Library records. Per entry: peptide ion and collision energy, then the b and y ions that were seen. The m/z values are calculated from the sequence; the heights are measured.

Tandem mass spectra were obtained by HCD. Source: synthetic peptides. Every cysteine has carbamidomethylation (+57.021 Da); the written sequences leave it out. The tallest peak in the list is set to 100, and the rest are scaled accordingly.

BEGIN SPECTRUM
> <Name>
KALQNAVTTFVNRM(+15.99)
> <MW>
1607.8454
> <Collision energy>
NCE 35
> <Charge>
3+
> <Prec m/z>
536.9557
|m/z|Int.|Ion|
|---|---|---|
|166.053|51|y(1)|
|200.139|5|b(2)|
|268.136|6|y(4)^2|
|278.166|22|b(5)^2|
|313.223|8|b(3)|
|313.685|29|b(6)^2|
|322.154|5|y(2)|
|341.671|9|y(5)^2|
|363.219|5|b(7)^2|
|392.195|3|y(6)^2|
|413.743|12|b(8)^2|
|436.197|58|y(3)|
|441.282|14|b(4)|
|527.771|22|y(9)^2|
|535.266|100|y(4)|
|555.325|49|b(5)|
|626.362|83|b(6)|
|682.334|62|y(5)|
|722.407|3|b(13)^2|
|725.430|32|b(7)|
|783.382|32|y(6)|
|826.478|8|b(8)|
|884.429|38|y(7)|
|927.526|6|b(9)|
|983.498|3|y(8)|
|1074.594|3|b(10)|
END SPECTRUM

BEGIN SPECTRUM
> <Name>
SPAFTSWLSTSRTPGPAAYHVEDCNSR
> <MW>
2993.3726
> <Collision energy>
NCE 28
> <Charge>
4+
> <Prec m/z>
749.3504
|m/z|Int.|Ion|
|---|---|---|
|175.119|11|y(1)|
|185.092|68|b(2)|
|256.129|100|b(3)|
|403.198|24|b(4)|
|504.245|12|b(5)|
|508.714|42|y(8)^2|
|536.225|29|y(4)|
|590.246|12|y(9)^2|
|591.277|3|b(6)|
|625.765|6|y(10)^2|
|651.252|15|y(5)|
|661.330|4|b(12)^2|
|673.310|7|y(18)^3|
|702.320|26|y(19)^3|
|706.013|7|b(20)^3|
|709.810|6|y(12)^2|
|711.854|3|b(13)^2|
|740.015|26|y(20)^3|
|760.381|3|b(14)^2|
|777.357|3|b(7)|
|780.294|54|y(6)|
|786.847|19|y(14)^2|
|788.891|6|b(15)^2|
|802.042|35|y(21)^3|
|820.392|6|b(23)^3|
|831.052|67|y(22)^3|
|837.370|6|y(15)^2|
|864.735|89|y(23)^3|
|872.936|3|b(17)^2|
|879.362|65|y(7)|
|890.441|4|b(8)|
|913.758|64|y(24)^3|
|937.437|51|y(25)^3|
|940.761|3|b(26)^3|
|958.937|8|y(17)^2|
|1009.461|12|y(18)^2|
|1016.421|28|y(8)|
|1052.977|49|y(19)^2|
|1109.519|25|y(20)^2|
|1179.485|10|y(9)|
|1202.559|8|y(21)^2|
|1246.075|12|y(22)^2|
|1296.598|4|y(23)^2|
|1576.775|3|b(15)|
END SPECTRUM

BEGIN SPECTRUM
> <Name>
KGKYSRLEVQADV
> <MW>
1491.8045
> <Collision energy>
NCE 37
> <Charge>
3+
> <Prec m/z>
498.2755
|m/z|Int.|Ion|
|---|---|---|
|118.086|100|y(1)|
|186.124|19|b(2)|
|233.113|60|y(2)|
|304.150|3|y(3)|
|314.219|12|b(3)|
|360.711|4|b(6)^2|
|417.253|2|b(7)^2|
|477.282|2|b(4)|
|481.775|71|b(8)^2|
|531.309|82|b(9)^2|
|564.314|4|b(5)|
|595.338|82|b(10)^2|
|630.857|24|b(11)^2|
|688.370|33|b(12)^2|
|720.415|4|b(6)|
|833.499|3|b(7)|
|962.542|18|b(8)|
|1061.610|21|b(9)|
|1189.669|2|b(10)|
END SPECTRUM

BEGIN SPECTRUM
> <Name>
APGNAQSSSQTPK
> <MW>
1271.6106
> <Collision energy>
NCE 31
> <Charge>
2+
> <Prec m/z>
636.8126
|m/z|Int.|Ion|
|---|---|---|
|147.113|7|y(1)|
|169.097|9|b(2)|
|226.119|6|b(3)|
|244.166|41|y(2)|
|340.162|14|b(4)|
|345.213|6|y(3)|
|411.199|8|b(5)|
|539.257|5|b(6)|
|601.294|100|y(12)^2|
|647.336|12|y(6)|
|734.368|27|y(7)|
|862.427|19|y(8)|
|933.464|16|y(9)|
|1047.506|8|y(10)|
|1104.528|27|y(11)|
END SPECTRUM

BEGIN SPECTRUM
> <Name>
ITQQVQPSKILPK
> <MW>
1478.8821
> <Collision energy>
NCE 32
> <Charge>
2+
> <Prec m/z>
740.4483
|m/z|Int.|Ion|
|---|---|---|
|147.113|14|y(1)|
|215.139|9|b(2)|
|244.166|100|y(2)|
|343.198|5|b(3)|
|357.250|15|y(3)|
|470.334|7|y(4)|
|471.256|18|b(4)|
|570.325|20|b(5)|
|633.382|6|y(11)^2|
|683.906|13|y(12)^2|
|698.383|18|b(6)|
|782.513|70|y(7)|
|910.572|18|y(8)|
|1009.640|28|y(9)|
|1123.647|21|b(10)|
|1137.699|18|y(10)|
|1236.731|21|b(11)|
|1265.758|4|y(11)|
END SPECTRUM

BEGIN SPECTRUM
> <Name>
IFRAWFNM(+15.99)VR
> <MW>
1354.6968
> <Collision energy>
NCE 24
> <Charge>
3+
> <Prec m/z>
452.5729
|m/z|Int.|Ion|
|---|---|---|
|175.119|3|y(1)|
|261.160|2|b(2)|
|268.136|2|y(4)^2|
|274.187|5|y(2)|
|337.692|6|b(5)^2|
|341.671|4|y(5)^2|
|411.227|2|b(6)^2|
|421.223|9|y(3)|
|468.248|1|b(7)^2|
|488.298|2|b(4)|
|535.266|28|y(4)|
|541.766|1|b(8)^2|
|548.279|21|y(8)^2|
|621.814|100|y(9)^2|
|674.377|16|b(5)|
|682.334|11|y(5)|
|821.446|4|b(6)|
|935.489|1|b(7)|
END SPECTRUM

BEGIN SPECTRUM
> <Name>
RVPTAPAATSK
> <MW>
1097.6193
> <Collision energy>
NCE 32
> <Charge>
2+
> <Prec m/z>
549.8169
|m/z|Int.|Ion|
|---|---|---|
|147.113|82|y(1)|
|234.145|100|y(2)|
|256.177|16|b(2)|
|311.687|28|b(6)^2|
|335.193|50|y(3)|
|347.206|18|b(7)^2|
|382.724|13|b(8)^2|
|406.230|14|y(4)|
|525.314|76|b(5)|
|574.320|28|y(6)|
|693.404|70|b(7)|
|764.441|92|b(8)|
|843.457|26|y(9)|
|865.489|71|b(9)|
|952.521|32|b(10)|
END SPECTRUM

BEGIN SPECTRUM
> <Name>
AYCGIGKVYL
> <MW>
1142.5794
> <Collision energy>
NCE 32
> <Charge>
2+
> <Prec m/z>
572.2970
|m/z|Int.|Ion|
|---|---|---|
|132.102|55|y(1)|
|235.108|61|b(2)|
|295.165|84|y(2)|
|346.721|2|y(6)^2|
|394.234|7|y(3)|
|395.138|37|b(3)|
|452.160|31|b(4)|
|455.247|12|y(8)^2|
|522.329|17|y(4)|
|536.778|3|y(9)^2|
|565.244|21|b(5)|
|579.350|100|y(5)|
|622.265|11|b(6)|
|692.434|24|y(6)|
|749.456|69|y(7)|
|750.360|21|b(7)|
|849.429|84|b(8)|
|909.486|62|y(8)|
|1012.492|13|b(9)|
END SPECTRUM